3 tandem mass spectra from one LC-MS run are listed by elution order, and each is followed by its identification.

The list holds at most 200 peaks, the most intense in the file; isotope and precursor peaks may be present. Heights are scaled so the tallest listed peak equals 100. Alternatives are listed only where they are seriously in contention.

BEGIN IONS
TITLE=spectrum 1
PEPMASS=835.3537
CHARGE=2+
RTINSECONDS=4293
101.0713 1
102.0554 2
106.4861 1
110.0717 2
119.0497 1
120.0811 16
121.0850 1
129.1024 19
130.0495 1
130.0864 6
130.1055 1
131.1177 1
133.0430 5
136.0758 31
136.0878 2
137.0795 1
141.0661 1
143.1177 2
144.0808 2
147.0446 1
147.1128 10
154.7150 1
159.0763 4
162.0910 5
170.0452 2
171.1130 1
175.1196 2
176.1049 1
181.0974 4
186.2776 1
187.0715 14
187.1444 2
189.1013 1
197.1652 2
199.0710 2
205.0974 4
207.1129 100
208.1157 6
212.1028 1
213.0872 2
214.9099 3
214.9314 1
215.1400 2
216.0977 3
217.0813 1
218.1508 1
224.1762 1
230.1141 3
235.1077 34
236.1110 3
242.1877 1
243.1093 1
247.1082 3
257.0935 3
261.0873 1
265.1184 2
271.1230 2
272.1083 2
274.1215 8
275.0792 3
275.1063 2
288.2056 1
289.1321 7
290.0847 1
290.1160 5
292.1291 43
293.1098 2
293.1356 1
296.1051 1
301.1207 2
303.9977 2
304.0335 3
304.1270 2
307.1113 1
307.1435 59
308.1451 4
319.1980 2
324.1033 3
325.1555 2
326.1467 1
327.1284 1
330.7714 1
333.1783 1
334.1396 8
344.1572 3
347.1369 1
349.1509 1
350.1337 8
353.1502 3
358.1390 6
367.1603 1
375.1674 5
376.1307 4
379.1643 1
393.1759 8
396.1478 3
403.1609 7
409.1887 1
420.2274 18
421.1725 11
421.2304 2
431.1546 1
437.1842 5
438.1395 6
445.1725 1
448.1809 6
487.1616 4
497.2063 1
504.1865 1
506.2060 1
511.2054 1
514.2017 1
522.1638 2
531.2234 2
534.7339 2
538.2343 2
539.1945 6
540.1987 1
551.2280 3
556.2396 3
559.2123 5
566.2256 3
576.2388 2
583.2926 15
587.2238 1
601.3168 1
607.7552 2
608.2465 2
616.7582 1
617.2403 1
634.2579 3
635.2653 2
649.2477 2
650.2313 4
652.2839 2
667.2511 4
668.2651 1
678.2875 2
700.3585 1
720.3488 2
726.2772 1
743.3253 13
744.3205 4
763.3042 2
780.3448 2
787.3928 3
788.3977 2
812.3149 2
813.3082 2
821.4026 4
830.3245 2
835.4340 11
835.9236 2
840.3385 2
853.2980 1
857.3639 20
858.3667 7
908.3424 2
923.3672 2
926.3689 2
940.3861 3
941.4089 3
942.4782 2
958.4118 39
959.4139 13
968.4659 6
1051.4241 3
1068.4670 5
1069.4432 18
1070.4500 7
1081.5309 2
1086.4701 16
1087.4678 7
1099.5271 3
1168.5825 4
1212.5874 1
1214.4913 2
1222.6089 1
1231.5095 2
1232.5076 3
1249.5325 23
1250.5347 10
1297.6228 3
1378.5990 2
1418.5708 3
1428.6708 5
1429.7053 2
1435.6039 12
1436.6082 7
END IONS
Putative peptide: SFGEYQTNC(+57.02)YIC(+57.02)K (confident)
Labelled peaks:
101.0713 imm. Q
102.0554 imm. E
120.0811 imm. F
121.0850 imm. F 13C
129.1024 y1-H2O
130.0864 y1-NH3
130.1055 y1-H2O 13C
133.0430 imm. C(cam)
136.0758 imm. Y
137.0795 imm. Y 13C
147.1128 y1
159.0763 int. GE-CO
187.0715 int. GE
205.0974 int. FG
207.1129 a2
208.1157 a2 13C
212.1028 int. QT-H2O
216.0977 int. TN
230.1141 int. QT
235.1077 b2
236.1110 b2 13C
274.1215 b3-H2O
275.0792 int. NC(+57.02)
289.1321 y2-H2O
290.1160 y2-NH3
292.1291 b3
293.1356 b3 13C
296.1051 int. C(+57.02)Y-CO
307.1435 y2
308.1451 y2 13C
324.1033 int. C(+57.02)Y
326.1467 int. QTN-H2O
334.1396 int. FGE
344.1572 int. QTN
350.1337 int. GEY
376.1307 int. TNC(+57.02)
393.1759 a4
403.1609 b4-H2O
420.2274 y3
421.1725 b4
421.2304 y3 13C
437.1842 int. C(+57.02)YI
497.2063 int. FGEY
504.1865 int. QTNC(+57.02)
534.7339 y8-H2O 2+
539.1945 int. TNC(+57.02)Y
540.1987 int. TNC(+57.02)Y 13C
551.2280 int. NC(+57.02)YI
566.2256 b5-H2O
583.2926 y4
616.7582 y9-NH3 2+
743.3253 y5
840.3385 y6-NH3
857.3639 y6
858.3667 y6 13C
958.4118 y7
959.4139 y7 13C
1068.4670 y8-H2O
1069.4432 y8-NH3
1070.4500 y8-NH3 13C
1086.4701 y8
1087.4678 y8 13C
1232.5076 y9-NH3
1249.5325 y9
1250.5347 y9 13C
1418.5708 y11-NH3
1435.6039 y11
1436.6082 y11 13C

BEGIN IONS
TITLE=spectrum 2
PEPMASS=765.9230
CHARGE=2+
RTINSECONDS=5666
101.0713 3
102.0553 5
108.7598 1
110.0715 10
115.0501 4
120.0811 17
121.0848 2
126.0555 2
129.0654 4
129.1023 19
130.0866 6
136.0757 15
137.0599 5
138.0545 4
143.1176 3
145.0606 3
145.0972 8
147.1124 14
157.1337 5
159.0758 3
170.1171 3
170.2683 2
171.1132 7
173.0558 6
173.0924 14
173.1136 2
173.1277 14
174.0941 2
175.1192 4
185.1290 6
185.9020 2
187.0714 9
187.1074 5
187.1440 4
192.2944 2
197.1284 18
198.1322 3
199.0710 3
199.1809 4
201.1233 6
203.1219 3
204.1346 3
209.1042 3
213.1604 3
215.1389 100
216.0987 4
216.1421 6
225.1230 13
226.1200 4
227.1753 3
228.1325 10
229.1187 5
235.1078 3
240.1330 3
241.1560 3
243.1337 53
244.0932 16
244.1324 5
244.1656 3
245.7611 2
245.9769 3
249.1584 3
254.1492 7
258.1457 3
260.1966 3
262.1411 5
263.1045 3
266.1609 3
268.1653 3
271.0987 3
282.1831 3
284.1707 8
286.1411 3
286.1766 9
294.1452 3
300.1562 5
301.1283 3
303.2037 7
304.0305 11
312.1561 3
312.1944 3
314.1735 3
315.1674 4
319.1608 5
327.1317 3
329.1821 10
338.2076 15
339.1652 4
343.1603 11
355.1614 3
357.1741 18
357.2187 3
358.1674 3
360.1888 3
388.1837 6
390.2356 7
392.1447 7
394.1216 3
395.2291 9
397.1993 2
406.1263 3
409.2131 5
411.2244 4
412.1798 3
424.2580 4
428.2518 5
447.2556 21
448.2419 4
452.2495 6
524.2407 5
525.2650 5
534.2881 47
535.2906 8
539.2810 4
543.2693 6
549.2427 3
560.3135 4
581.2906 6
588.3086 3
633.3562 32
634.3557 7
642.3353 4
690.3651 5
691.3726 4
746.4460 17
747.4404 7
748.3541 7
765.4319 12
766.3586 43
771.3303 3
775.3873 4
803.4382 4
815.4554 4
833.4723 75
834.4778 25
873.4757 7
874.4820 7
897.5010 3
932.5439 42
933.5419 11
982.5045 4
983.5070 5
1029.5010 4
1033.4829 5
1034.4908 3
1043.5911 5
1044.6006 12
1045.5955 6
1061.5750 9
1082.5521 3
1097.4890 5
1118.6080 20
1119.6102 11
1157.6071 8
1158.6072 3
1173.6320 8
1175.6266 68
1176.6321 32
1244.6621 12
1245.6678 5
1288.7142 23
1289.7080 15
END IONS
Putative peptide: EILGGEVSLVSGSGVK (confident)
Labelled peaks:
102.0553 a1
115.0501 int. GG
129.1023 y1-H2O
130.0866 y1-NH3
143.1176 int. LG-CO
145.0606 int. SG
147.1124 y1
159.0758 int. GE-CO
171.1132 int. LG
173.1277 int. SL-CO
187.0714 int. GE
187.1074 int. VS
199.1809 int. IL-CO
201.1233 int. SL
213.1604 int. LV
215.1389 a2
216.1421 a2 13C
225.1230 b2-H2O
227.1753 int. IL
228.1325 int. LGG
229.1187 int. EV
243.1337 b2
244.0932 int. GGE
286.1411 int. GEV
286.1766 y3-NH3
303.2037 y3
338.2076 b3-H2O
343.1603 int. GGEV
357.1741 int. LGGE
390.2356 y4
395.2291 b4-H2O
447.2556 y5
452.2495 b5-H2O
534.2881 y6
535.2906 y6 13C
581.2906 b6-H2O
588.3086 y13 2+
633.3562 y7
634.3557 y7 13C
746.4460 y8
815.4554 y9-H2O
833.4723 y9
834.4778 y9 13C
932.5439 y10
933.5419 y10 13C
1061.5750 y11
1118.6080 y12
1119.6102 y12 13C
1157.6071 y13-H2O
1158.6072 y13-H2O 13C
1175.6266 y13
1176.6321 y13 13C
1288.7142 y14
1289.7080 y14 13C

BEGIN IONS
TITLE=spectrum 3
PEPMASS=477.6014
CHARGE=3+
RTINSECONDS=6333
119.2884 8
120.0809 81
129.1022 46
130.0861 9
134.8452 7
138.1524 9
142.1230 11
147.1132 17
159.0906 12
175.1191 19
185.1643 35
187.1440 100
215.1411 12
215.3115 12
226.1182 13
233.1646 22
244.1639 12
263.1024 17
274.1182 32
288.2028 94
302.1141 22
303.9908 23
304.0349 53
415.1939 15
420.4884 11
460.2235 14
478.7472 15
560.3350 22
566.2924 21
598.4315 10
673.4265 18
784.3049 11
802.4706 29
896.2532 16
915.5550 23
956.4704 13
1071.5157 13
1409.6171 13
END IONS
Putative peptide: TLDWIELGLKDK (confident)
Labelled peaks:
129.1022 y1-H2O
130.0861 y1-NH3
147.1132 y1
159.0906 imm. W
187.1440 a2
215.1411 b2
673.4265 y6
802.4706 y7
915.5550 y8

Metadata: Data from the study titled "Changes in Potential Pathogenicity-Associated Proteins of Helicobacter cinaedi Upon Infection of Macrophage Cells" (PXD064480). The analysed material came from Helicobacter cinaedi CCUG 18818 = ATCC BAA-847. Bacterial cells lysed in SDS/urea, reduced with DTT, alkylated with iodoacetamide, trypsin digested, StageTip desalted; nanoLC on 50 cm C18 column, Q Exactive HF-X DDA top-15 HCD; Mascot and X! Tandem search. For digestion, trypsin was used.